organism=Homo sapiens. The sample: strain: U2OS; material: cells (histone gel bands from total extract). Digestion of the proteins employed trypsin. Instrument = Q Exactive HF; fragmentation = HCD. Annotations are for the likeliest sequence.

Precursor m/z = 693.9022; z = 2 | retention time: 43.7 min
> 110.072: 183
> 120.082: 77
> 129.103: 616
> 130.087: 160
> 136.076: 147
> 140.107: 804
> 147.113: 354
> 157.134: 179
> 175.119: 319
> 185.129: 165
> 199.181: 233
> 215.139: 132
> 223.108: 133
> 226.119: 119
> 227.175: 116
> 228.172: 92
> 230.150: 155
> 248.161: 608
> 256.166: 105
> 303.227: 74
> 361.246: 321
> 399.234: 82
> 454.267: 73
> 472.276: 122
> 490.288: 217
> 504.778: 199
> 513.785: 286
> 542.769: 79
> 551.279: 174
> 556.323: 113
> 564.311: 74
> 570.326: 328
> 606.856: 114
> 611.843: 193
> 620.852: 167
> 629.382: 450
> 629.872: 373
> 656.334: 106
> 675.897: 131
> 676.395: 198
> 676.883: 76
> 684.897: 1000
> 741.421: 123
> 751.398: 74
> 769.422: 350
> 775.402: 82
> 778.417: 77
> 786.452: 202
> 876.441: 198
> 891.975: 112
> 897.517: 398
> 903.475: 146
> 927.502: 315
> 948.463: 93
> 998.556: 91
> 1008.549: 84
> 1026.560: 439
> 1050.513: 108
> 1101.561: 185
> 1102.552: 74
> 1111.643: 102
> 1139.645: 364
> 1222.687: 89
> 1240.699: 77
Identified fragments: 129.103 is y1-H2O, 130.087 is y1-NH3, 147.113 is y1, 215.139 is a2, 230.150 is y2-H2O, 248.161 is y2, 361.246 is y3, 399.234 is b3, 472.276 is y4-H2O, 490.288 is y4, 504.778 is b8-H2O++, 513.785 is b8++, 570.326 is b9++, 611.843 is b10-H2O++, 620.852 is b10++, 629.382 is y10++, 656.334 is b5, 684.897 is precursor-H2O++, 769.422 is b6, 897.517 is b7, 1008.549 is b8-H2O, 1026.560 is b8, 1111.643 is a9, 1139.645 is b9, 1222.687 is b10-H2O, 1240.699 is b10
Top candidate: ELREQLKELTK (high)
Elemental formula: C60H107N17O20
Precursor mass error: +1.5 ppm
Share of listed intensity explained: 55%
Bonds covered: 8 of 10
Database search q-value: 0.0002
Protein match: 26S proteasome regulatory subunit 10B (PSMC6, P62333)
Organism: Homo sapiens
Measured neutral mass: 1385.790 Da